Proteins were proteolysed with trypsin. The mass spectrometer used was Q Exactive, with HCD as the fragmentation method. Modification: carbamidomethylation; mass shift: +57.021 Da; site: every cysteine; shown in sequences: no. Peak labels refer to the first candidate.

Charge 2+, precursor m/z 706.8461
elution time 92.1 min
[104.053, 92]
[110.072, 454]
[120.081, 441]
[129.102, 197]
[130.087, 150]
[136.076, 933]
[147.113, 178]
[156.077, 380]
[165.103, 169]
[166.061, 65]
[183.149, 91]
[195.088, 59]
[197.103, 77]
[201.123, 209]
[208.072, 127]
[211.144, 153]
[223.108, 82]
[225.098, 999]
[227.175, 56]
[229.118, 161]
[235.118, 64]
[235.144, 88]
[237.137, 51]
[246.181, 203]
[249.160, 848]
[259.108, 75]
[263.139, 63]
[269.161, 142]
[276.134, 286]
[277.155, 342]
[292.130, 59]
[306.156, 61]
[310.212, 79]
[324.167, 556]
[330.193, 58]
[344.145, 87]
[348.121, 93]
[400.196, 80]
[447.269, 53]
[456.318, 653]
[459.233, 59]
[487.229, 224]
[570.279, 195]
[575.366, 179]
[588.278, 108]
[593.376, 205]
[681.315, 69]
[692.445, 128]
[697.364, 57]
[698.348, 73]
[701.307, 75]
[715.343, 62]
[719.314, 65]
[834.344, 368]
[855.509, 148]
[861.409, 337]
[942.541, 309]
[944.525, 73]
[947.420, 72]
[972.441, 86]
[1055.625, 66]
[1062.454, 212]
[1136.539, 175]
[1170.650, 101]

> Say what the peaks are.
156.077 y1 +H | 269.161 y2 +I | 698.348 y6 | 861.409 y7 +Y | 1136.539 y9 +FQ | 277.155 b2 +YI | 715.343 b5 +FQY | 681.315 y6-NH3 | 972.441 y8-NH3 | 249.160 a2 | 110.072 immonium H | 120.081 immonium F | 136.076 immonium Y

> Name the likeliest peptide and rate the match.
YIFQYQSDVIH (prob. 99%)

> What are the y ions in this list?
y1, y2, y6, y7 and y9.

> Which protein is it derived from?
Vitellogenin (NEMVEDRAFT_v1g205229, A7S177), residues 22 to 32.